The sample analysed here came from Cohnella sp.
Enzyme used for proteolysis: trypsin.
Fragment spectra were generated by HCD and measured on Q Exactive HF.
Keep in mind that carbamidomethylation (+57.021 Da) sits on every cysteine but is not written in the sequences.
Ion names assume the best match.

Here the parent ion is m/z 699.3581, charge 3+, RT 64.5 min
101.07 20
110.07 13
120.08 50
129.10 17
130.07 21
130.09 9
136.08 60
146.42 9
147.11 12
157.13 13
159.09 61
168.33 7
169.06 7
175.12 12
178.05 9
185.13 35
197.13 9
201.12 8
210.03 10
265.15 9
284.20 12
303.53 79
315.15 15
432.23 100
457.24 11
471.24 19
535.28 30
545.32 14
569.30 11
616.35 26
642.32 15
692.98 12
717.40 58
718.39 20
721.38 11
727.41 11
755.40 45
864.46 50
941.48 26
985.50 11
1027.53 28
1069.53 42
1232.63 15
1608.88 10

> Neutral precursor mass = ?
Neutral mass = 3 × (m/z − 1.00728) = 2095.052 Da.

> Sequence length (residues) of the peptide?
18 residues in total.

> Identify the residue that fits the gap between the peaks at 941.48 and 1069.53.
Difference 128.05, in line with glutamine (Q) (residue mass 128.06).

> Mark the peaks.
432.23 = y4, 159.09 = immonium W, 136.08 = immonium Y, 717.40 = y7, 864.46 = y8, 120.08 = immonium F, 755.40 = b7, 1069.53 = b9, 185.13 = internal-AL, 535.28 = b9^2, 1027.53 = y9, 616.35 = y6, 941.48 = b8, 101.07 = a2, 471.24 = b8^2, 129.10 = y1-H2O, 642.32 = b6, 315.15 = internal-WQ, 1232.63 = b10, 545.32 = y5, 157.13 = internal-AL-CO, 147.11 = y1, 727.41 = a7, 569.30 = y10-H2O^2, 130.09 = y1-NH3

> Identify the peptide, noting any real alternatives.
* AGLDREIWQYFTALPGMK (very strong)

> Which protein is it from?
GMP synthase [glutamine-hydrolyzing] (guaA, A0A3D9I152, Cohnella phaseoli), residues 426 to 443; number of other genes with the same peptide: 1.

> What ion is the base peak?
The ion at m/z 432.23 is y4, corresponding to the last 4 residues (PGMK), charge 1+.

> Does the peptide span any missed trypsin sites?
1, namely after R5.